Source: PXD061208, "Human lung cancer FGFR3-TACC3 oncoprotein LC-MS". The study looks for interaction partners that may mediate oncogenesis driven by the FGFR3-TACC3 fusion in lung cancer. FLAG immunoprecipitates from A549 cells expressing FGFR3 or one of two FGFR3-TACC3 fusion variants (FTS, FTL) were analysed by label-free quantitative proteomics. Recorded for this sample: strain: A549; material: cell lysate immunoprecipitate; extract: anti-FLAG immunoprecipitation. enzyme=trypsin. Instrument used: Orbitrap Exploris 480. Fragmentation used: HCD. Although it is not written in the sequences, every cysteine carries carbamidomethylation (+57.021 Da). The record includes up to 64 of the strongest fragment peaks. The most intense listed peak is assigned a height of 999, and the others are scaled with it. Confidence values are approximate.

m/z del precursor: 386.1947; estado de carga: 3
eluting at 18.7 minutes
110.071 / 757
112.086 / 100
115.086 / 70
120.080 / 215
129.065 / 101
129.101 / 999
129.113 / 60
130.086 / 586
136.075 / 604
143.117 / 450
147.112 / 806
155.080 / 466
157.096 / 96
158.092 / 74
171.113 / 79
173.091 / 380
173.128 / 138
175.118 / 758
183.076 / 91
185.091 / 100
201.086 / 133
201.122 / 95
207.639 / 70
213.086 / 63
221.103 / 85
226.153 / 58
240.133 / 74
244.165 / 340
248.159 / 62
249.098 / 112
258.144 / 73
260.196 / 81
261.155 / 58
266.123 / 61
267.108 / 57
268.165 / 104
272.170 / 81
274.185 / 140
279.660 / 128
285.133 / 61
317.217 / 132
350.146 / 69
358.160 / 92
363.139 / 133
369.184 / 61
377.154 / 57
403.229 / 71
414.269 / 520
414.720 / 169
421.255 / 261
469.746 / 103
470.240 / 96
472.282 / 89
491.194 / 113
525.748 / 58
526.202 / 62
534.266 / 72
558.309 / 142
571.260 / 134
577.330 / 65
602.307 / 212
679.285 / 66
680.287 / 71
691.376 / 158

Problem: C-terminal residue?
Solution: Lysine (K)

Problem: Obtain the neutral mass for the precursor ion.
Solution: Mass (neutral) 1155.562 Da, computed as (m/z − 1.00728) × 3.

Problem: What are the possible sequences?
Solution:
- AEQHNYPGIK [99%]

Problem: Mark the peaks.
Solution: 110.071 is immonium H; 129.101 is y1-H2O; 130.086 is y1-NH3; 136.075 is immonium Y; 147.112 is y1; 173.091 is a2; 183.076 is b2-H2O; 201.086 is b2; 207.639 is y4²⁺; 260.196 is y2; 268.165 is PGI internal; 317.217 is y3; 414.269 is y4; 414.720 is y7²⁺; 470.240 is y8-NH3²⁺; 534.266 is y9-H2O²⁺; 577.330 is y5; 691.376 is y6